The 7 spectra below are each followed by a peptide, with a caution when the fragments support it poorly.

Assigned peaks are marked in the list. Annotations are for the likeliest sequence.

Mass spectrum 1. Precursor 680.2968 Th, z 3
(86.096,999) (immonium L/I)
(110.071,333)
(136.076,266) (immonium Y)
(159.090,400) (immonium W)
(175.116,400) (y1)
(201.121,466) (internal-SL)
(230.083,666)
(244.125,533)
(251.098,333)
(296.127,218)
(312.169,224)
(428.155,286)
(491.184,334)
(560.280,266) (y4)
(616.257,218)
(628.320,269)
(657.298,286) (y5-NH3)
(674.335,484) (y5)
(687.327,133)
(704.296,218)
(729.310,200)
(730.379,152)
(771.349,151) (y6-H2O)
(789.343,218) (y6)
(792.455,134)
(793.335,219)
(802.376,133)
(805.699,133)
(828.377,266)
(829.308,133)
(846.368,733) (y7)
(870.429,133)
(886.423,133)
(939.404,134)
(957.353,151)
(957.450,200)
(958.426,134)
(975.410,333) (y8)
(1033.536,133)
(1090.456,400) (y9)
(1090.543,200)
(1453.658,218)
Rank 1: NDIGWYSLDEGDNQQER (0.90)

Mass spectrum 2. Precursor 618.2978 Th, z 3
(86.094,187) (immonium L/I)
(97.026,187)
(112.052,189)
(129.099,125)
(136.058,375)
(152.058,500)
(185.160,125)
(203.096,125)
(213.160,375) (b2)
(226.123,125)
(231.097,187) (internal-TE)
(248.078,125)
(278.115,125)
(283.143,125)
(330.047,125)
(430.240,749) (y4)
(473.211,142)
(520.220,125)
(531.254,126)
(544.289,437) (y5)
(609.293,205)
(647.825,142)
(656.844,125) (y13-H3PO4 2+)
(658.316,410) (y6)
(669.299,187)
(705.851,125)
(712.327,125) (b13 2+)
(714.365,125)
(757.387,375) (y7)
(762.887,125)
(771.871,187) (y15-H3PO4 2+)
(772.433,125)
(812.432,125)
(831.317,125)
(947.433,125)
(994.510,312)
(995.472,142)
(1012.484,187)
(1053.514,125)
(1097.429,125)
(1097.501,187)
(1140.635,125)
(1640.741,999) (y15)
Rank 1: IVTEGDKS[Phospho]SVVNNPTGR (0.45) / IVTEGDKSS[Phospho]VVNNPTGR (0.40) / something else (0.15)
The site of the modification is ambiguous.

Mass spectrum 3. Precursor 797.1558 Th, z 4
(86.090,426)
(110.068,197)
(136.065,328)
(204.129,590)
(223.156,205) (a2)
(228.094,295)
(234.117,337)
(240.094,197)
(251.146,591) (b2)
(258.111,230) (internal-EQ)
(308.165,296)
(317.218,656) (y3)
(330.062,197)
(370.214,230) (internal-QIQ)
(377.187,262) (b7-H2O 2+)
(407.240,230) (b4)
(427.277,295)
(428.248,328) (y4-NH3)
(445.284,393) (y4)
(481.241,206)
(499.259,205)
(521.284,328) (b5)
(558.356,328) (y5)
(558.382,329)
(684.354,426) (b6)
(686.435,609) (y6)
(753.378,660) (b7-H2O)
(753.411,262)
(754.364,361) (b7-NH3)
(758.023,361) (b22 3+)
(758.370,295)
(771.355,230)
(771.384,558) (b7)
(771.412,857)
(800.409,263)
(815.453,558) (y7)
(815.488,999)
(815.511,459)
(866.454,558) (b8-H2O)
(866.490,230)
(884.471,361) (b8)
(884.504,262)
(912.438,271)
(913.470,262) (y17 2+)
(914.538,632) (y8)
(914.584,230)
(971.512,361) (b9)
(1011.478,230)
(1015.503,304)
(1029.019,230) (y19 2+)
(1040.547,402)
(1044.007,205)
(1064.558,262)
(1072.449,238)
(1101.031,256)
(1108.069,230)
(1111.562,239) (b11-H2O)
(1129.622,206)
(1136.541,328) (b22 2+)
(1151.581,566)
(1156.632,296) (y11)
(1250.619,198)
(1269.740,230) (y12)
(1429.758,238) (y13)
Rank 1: IHGVNYSISSAC[Carbamidomethyl]ATSAHC[Carbamidomethyl]IGNAVEQIQLGK (0.99)

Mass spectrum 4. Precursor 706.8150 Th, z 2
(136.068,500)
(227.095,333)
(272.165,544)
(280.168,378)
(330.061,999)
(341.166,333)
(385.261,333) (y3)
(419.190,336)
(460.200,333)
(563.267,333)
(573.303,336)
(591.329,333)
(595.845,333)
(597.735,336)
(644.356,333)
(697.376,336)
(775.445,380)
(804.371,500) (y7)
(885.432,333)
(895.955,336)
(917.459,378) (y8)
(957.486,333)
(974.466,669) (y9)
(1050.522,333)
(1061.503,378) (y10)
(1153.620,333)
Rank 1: IAS[Phospho]SGLC[Carbamidomethyl]GSDLPR (0.85) / IASS[Phospho]GLC[Carbamidomethyl]GSDLPR (0.05)
The site of the modification is ambiguous.

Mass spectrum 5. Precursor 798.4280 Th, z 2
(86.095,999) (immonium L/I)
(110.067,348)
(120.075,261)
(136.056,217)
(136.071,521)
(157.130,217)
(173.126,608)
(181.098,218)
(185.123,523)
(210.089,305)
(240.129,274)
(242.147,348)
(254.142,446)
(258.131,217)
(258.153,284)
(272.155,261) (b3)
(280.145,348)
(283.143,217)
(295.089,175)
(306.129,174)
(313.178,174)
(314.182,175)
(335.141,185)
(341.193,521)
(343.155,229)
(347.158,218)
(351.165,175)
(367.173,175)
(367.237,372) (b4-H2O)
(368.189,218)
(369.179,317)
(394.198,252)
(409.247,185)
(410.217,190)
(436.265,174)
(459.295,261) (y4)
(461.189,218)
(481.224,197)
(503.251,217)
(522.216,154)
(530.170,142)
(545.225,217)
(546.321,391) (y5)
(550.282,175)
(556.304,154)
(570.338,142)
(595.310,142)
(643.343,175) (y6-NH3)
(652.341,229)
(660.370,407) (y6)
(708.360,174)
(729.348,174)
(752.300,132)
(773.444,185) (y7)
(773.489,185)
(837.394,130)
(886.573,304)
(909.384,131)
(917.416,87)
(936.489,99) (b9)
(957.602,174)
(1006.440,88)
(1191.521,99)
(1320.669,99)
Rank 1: LASLS[Phospho]SALLNSALQK (0.50) / LASLSS[Phospho]ALLNSALQK (0.35) / LAS[Phospho]LSSALLNSALQK (0.05)
The site of the modification is ambiguous.

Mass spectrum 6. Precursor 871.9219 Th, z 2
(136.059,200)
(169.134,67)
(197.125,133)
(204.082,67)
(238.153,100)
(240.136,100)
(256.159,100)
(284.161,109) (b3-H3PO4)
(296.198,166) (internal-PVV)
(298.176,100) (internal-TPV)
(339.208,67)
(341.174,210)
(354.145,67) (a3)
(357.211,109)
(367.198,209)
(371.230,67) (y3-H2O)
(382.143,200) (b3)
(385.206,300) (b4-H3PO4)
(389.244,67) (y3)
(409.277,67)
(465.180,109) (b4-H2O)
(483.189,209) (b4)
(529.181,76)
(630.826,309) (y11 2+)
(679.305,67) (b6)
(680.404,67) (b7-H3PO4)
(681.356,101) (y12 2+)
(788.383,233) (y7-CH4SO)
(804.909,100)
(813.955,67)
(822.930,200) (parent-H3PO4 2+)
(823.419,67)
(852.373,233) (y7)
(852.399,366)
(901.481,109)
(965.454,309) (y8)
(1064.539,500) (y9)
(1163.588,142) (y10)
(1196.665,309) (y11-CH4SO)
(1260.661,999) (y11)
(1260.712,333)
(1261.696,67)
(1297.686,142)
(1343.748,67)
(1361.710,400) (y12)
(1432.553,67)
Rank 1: S[Phospho]TLTPVVISNM[Oxidation]DEIK (0.75) / ST[Phospho]LTPVVISNM[Oxidation]DEIK (0.25)
The site of the modification is ambiguous.

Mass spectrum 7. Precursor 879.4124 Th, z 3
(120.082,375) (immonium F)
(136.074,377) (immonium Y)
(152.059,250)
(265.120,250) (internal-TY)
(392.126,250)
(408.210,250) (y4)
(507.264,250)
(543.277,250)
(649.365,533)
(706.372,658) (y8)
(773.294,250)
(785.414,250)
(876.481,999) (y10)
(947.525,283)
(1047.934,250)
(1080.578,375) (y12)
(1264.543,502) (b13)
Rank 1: QNGDGVGGSITYDYEGFGIGGAISSSK (0.30) / QNGDGVGGSITYDYEGFGIGAAVSSSK (0.30) / something else (0.40)
The fragments do not clearly separate these candidates.

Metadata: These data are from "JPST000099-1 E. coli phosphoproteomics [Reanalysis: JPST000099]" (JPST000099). Source organism: Escherichia coli. Proteolytic enzyme: trypsin. For these measurements the instrument was TripleTOF 5600.